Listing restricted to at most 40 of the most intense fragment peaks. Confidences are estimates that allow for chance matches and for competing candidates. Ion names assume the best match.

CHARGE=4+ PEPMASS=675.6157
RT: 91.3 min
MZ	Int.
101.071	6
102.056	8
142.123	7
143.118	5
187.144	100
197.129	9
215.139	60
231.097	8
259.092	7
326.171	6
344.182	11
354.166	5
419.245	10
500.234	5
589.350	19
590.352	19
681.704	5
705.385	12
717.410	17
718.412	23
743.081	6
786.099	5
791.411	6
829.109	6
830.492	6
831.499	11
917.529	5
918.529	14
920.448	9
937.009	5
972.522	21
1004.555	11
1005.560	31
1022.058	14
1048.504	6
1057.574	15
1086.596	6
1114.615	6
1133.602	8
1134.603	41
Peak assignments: 187.144: a2, 215.139: b2, 972.522: y16²⁺, 1057.574: y18²⁺, 1022.058: y17²⁺, 705.385: y18³⁺, 344.182: b3, 197.129: b2-H2O, 920.448: y7, 231.097: int TE, 102.056: immonium E, 259.092: int EE, 743.081: y19³⁺, 326.171: b3-H2O, 1048.504: y8, 791.411: y6, 101.071: immonium Q, 829.109: y21³⁺, 681.704: y17³⁺, 786.099: y20³⁺, 937.009: y15²⁺, 500.234: int LQEE
Candidate peptides:
1) LTEELAVANNRIITLQEEMERVK - high, 90%
Modifications: none | Matched intensity: 57% | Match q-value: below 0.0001 | Organism: Mus musculus | Measured neutral mass: 2698.434 Da | Stretches of unproven order: L1-T2, N9-L15, E18-K23
Probable second peptide in the scan: TLESSIQGLRIM (2+), giving 419.245: y3, 589.350: y5, 717.410: y6, 830.492: y7, 917.529: y8, 1004.555: y9, 1133.602: y10

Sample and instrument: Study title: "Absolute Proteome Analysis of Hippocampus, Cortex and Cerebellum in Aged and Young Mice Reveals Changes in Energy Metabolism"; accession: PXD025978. Sample species: Mus musculus. Conditions of this sample: strain: C57BL/10J; extract: SDS lysate, MED FASP LysC and trypsin digest. Proteolysis: trypsin. Instrument: Q Exactive HF (fragmentation by HCD).